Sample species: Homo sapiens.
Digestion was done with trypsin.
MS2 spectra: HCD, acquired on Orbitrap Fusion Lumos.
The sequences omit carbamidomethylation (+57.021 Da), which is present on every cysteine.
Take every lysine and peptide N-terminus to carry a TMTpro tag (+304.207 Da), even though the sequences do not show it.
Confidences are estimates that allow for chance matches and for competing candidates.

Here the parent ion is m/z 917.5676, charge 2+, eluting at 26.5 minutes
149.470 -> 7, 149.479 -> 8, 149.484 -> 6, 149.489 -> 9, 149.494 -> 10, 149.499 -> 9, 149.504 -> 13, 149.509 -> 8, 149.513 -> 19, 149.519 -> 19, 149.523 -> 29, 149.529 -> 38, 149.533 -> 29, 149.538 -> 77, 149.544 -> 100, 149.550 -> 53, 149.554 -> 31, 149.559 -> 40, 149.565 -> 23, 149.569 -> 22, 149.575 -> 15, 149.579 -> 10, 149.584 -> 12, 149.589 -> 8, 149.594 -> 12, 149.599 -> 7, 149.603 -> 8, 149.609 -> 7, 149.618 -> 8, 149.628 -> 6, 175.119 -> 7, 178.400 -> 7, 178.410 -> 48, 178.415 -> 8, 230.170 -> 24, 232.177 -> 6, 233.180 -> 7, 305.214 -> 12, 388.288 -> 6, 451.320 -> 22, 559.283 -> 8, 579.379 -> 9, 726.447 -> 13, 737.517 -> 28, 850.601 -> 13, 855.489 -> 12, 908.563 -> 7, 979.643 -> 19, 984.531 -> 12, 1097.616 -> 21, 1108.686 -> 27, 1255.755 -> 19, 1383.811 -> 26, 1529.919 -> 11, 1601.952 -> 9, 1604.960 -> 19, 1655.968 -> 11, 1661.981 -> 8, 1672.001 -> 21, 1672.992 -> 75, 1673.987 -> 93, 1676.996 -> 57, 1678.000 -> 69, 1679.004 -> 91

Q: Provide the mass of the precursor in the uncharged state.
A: Neutral mass = 2 × (m/z − 1.00728) = 1833.121 Da.

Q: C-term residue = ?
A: The residue is lysine (K).

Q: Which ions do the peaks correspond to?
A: 305.214 cleaved tag | 451.320 y1 | 579.379 y2 | 726.447 y3 | 737.517 b1 | 850.601 b2 | 855.489 y4 | 908.563 p-18^2 | 979.643 b3 | 984.531 y5 | 1097.616 y6 | 1108.686 b4 | 1255.755 b5 | 1383.811 b6

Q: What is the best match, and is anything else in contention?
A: KLEEFQK
Probability: 99%